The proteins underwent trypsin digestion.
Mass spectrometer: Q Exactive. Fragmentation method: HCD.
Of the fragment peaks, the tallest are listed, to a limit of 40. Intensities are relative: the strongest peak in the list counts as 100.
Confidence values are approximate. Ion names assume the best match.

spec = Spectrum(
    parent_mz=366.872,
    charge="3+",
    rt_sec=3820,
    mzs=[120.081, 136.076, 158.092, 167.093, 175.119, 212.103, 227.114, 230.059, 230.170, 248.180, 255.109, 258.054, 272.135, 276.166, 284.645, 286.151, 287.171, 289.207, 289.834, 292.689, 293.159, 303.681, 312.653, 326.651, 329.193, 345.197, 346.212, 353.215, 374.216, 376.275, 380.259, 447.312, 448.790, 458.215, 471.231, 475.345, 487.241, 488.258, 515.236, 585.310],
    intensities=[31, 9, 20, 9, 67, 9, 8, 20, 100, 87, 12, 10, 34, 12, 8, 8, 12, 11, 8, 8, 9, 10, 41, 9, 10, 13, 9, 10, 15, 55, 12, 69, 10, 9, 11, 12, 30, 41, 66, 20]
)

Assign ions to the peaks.
376.275 -> y1 | 447.312 -> y2 | 292.689 -> y3++ | 272.135 -> b2 | 458.215 -> b3 | 515.236 -> b4 | 326.651 -> b5++ | 255.109 -> b2-NH3 | 487.241 -> a4 | 230.170 -> intact tag

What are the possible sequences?
RDWGHAK[TMT6plex]
Confidence in the match: very strong, 98%

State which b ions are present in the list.
b2, b3, b4 and b5.